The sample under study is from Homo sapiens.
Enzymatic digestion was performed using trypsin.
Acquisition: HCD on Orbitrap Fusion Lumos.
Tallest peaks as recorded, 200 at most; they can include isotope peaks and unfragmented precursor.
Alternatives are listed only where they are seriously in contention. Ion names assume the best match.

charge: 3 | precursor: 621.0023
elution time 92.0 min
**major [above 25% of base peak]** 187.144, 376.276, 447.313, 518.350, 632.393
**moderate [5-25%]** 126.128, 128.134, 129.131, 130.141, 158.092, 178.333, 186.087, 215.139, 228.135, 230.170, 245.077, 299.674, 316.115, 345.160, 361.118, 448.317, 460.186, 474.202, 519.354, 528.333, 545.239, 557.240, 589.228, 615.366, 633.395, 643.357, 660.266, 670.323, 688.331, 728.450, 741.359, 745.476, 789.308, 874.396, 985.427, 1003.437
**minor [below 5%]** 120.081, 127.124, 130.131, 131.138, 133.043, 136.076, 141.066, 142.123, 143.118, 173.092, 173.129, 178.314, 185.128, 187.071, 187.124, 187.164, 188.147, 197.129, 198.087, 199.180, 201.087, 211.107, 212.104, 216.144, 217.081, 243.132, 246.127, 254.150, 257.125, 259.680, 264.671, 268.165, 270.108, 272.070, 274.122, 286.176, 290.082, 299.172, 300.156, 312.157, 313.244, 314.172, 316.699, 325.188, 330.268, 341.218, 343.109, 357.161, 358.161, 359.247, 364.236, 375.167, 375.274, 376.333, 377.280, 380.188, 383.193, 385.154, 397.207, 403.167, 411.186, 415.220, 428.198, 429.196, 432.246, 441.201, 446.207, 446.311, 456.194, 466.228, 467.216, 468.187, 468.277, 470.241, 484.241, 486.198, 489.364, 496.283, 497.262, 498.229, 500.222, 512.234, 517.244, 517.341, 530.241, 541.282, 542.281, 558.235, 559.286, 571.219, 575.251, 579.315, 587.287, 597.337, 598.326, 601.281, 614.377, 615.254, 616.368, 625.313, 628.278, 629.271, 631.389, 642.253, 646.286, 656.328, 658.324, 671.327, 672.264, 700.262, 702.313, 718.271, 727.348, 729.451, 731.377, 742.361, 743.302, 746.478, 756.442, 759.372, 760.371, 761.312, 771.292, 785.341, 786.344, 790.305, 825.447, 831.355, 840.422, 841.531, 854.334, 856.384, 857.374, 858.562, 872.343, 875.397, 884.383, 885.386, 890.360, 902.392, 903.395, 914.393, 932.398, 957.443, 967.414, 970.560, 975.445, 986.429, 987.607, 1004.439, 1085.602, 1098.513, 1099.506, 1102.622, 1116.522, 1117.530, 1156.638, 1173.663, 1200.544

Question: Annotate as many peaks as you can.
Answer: y1 376.276, y2 447.313, y3 518.350, y3^2+ 259.680, y4 632.393, y4^2+ 316.699, y5 745.476, y6 858.562, y7 987.607, y8 1102.622, y9 1173.663, b2 215.139, b3 286.176, b4 415.220, b5 575.251, b6 688.331, b7 759.372, b8 874.396, b9 1003.437, b10 1116.522, y1-NH3 359.247, y4-NH3 615.366, y5-NH3 728.450, y6-NH3 841.531, y8-NH3 1085.602, y9-NH3 1156.638, b2-H2O 197.129, b3-H2O 268.165, b4-H2O 397.207, b5-H2O 557.240, b6-H2O 670.323, b7-H2O 741.359, b8-H2O 856.384, b9-H2O 985.427, b10-H2O 1098.513, a2 187.144, a7 731.377, a9 975.445, internal NA-CO 158.092, internal AE-CO 173.092, internal IA 185.128, internal NA 186.087, internal AD 187.071, internal AE 201.087, internal DE-CO 217.081, internal IN 228.135, internal EL 243.132, internal DE 245.077, internal C(cam)L-CO 246.127, internal NAA 257.125, internal EC(cam)-H2O 272.070, internal C(cam)L 274.122, internal EC(cam) 290.082, internal INA 299.172, internal LAD 300.156, internal IAE 314.172, internal ADE 316.115, internal LIN 341.218, internal AEC(cam)-H2O 343.109, internal C(cam)LA 345.160, internal DEL 358.161, internal AEC(cam) 361.118, internal EC(cam)L-H2O 385.154, internal EC(cam)L 403.167, internal LADE 429.196, internal C(cam)LAD 460.186, internal IAEC(cam) 474.202, imm. C(cam) 133.043, whole tag 230.170, reporter ion 126.128, reporter ion 127.124, reporter ion 128.134, reporter ion 129.131, reporter ion 130.131, reporter ion 130.141, reporter ion 131.138, a2 13C 188.147, b2 13C 216.144, y1 13C 377.280, y2 13C 448.317, y3 13C 519.354, y4-NH3 13C 616.368, y4 13C 633.395, b6-H2O 13C 671.327, y5-NH3 13C 729.451, b7-H2O 13C 742.361, y5 13C 746.478, b7 13C 760.371, b8 13C 875.397, b9-H2O 13C 986.429, b9 13C 1004.439, b10 13C 1117.530

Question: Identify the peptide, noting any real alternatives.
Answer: TIAEC(cam)LADELINAAK(tmt)
Probability correct: 99%

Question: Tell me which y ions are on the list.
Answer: y1, y2, y3, y4, y5, y6, y7, y8 and y9.

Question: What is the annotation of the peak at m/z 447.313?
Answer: Ion y2 is the peak at m/z 447.313: the last 2 residues (AK), charge 1+.

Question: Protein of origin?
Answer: Small ribosomal subunit protein uS7 (RPS5, P46782), residues 168 to 182.